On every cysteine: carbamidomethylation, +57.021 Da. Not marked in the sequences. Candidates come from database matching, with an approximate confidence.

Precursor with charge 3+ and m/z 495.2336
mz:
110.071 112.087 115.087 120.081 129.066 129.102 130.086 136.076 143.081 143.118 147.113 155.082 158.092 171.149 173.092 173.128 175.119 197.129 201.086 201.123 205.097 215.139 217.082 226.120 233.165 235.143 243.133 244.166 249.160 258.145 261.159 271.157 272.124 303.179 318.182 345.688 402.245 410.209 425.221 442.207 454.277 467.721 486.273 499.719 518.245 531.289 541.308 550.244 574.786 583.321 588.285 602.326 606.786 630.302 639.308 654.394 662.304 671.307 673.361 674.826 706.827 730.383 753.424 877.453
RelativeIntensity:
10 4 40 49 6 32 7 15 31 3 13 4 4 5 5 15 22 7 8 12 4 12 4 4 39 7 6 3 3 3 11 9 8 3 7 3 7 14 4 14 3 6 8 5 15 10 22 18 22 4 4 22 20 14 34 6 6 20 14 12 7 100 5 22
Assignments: y1 +R (175.12) | y6++ (442.21) | y7++ +D (499.72) | y8++ +T (550.24) | y9++ +L (606.79) | y10++ +E (671.31) | y11++ +A (706.83) | b2 +AA (143.08) | b3 +E (272.12) | y1-NH3 (158.09) | y6-CH4SO++ (410.21) | y7-CH4SO++ (467.72) | y8-CH4SO++ (518.25) | y9-CH4SO++ (574.79) | y10-CH4SO++ (639.31) | y10-H2O++ (662.30) | y11-CH4SO++ (674.83) | a2 (115.09) | imm. R-NH3 (112.09) | imm. F (120.08)
Ranking:
#1 AAELTDEEFM(ox)RR 99%
PTMs: oxidation on M10
Calculated mass: 1482.6773 Da
Bond coverage: 7 of 11
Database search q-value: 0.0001
Measured neutral mass: 1482.679 Da
Order not fixed by the main ion series: E7-R11

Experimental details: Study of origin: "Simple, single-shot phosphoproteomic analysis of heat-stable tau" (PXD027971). Species in the dataset: Macaca mulatta and Rattus norvegicus. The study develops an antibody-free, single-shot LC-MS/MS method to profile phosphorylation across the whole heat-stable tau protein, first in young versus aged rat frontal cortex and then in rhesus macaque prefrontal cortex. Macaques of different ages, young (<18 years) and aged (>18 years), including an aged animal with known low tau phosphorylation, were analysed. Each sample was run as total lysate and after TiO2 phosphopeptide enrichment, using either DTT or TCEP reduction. Recorded for this sample: material: dorsolateral prefrontal cortex; time: 15.5 years of age; age group: young; extract: heat-stable fraction, total lysate (unenriched). Cleaved with trypsin. Acquisition was done on Q Exactive.